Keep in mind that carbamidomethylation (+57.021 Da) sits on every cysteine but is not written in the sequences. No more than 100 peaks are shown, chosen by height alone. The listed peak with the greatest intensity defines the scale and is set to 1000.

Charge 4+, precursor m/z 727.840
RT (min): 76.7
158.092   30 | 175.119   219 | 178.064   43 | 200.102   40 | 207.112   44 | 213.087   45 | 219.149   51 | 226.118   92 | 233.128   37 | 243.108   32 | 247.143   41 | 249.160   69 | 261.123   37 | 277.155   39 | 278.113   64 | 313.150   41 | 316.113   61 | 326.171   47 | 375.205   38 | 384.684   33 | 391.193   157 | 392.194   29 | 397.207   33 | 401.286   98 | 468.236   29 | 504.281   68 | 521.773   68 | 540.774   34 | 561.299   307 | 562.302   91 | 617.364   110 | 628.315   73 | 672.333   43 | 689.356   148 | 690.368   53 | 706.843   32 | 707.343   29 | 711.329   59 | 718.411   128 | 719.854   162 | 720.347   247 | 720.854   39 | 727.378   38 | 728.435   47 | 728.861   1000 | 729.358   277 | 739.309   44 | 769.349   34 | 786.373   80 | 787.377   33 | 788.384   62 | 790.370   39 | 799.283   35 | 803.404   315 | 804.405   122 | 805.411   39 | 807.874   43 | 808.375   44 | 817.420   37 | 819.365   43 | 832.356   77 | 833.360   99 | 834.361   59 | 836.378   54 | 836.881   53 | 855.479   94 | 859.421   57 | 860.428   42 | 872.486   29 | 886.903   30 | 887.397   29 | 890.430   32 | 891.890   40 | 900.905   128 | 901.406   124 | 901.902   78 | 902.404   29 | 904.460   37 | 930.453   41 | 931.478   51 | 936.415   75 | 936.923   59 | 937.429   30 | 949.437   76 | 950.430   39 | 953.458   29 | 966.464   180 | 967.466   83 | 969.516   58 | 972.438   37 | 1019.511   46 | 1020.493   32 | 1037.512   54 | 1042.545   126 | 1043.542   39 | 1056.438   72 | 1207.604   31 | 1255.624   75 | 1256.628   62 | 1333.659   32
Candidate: YPQSSVQVIGHTDSDGEAAYNQGLSER (prob. 99%)
Mods: none
Elemental formula: C122H186N36O47
Calculated mass: 2907.3271 Da
Intensity explained: 39%
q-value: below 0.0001
Protein's organism: Ruegeria pomeroyi
Matched peaks:
158.092  y_1-17
175.119  y_1
233.128  a_2
243.108  b_2-18
261.123  b_2
313.150  int(PQS)
391.193  y_3
392.194  y_3 M+1
504.281  y_4
561.299  y_5
562.302  y_5 M+1
672.333  y_6-17
689.356  y_6
706.843  b_13^2
707.343  b_13^2 M+1
786.373  y_7-17
787.377  y_7-17 M+1
790.370  b_7
803.404  y_7
804.405  y_7 M+1
805.411  y_7 M+2
807.874  b_15^2
808.375  b_15^2 M+1
836.378  b_16^2
836.881  b_16^2 M+1
891.890  b_17-18^2
900.905  b_17^2
901.406  b_17^2 M+1
901.902  b_17^2 M+2
902.404  b_17^2 M+3
936.415  b_18^2
936.923  b_18^2 M+1
937.429  b_18^2 M+2
949.437  y_8-17
966.464  y_8
967.466  y_8 M+1
1037.512  y_9

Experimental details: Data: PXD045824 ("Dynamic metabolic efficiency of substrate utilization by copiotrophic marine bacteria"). Species in the dataset: Alteromonas macleodii and Ruegeria pomeroyi DSS-3. The sample: strain: DSS-3; material: cells; medium: acetate. enzyme=trypsin. Instrument for these spectra: Orbitrap Fusion.